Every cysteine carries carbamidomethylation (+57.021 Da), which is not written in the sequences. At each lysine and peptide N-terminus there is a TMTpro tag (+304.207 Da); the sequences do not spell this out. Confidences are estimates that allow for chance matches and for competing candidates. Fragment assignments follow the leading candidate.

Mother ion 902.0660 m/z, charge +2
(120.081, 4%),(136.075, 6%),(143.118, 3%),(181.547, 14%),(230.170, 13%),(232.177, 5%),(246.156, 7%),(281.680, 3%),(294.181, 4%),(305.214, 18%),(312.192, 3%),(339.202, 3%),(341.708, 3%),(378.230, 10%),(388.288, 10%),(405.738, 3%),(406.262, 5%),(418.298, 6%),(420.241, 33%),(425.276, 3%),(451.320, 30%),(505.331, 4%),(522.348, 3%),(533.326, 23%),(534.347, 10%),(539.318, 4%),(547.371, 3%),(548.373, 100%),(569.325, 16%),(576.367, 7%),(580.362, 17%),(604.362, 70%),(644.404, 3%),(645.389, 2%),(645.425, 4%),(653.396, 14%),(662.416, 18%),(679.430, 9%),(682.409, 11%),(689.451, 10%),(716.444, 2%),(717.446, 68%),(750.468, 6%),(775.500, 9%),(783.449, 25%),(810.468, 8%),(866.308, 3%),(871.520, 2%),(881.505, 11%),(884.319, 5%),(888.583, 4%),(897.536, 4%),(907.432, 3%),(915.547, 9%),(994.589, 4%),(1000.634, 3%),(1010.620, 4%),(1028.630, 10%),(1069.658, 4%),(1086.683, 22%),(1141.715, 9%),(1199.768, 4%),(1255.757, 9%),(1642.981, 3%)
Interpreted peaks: {"y1 +K": 451.320, "y2 +P": 548.373, "y3 +N": 662.416, "y4 +L": 775.500, "y5 +L": 888.583, "y7 +PT": 1086.683, "y8 +L": 1199.768, "b1 +D": 420.241, "b2 +L": 533.326, "b3 +A": 604.362, "b4 +L": 717.446, "b6 +PT": 915.547, "b7 +L": 1028.630, "b8 +L": 1141.715, "b9 +N": 1255.757, "y3-H2O": 644.404, "y3-NH3": 645.389, "y7-NH3": 1069.658, "b6-H2O": 897.536, "b7-H2O": 1010.620, "a2": 505.331, "a3": 576.367, "a4": 689.451, "a7": 1000.634, "internal LPT-H2O": 294.181, "internal LPT": 312.192, "internal LPTL": 425.276, "internal PTLLN": 539.318, "whole tag": 305.214}
Likeliest peptide: DLALPTLLNPK (confident)
Modified residues: only the fixed ones; Chemical formula: C71[13C]14H145N15[15N]4O22; Mass error: +0.7 ppm; Intensity explained: 66%; Bonds covered: 9 of 10; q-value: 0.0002; From protein: Mannosyl-oligosaccharide glucosidase (Mogs, Q80UM7); Protein positions: 563-573; Organism: Mus musculus; Neutral mass: 1802.117 Da; Residues the ladder does not order: P5-T6

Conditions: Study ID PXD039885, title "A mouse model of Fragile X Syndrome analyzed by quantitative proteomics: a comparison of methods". Organism(s): Mus musculus. Peptides were generated by digestion with trypsin. The instrument in this experiment was Orbitrap Eclipse; ions were fragmented by HCD.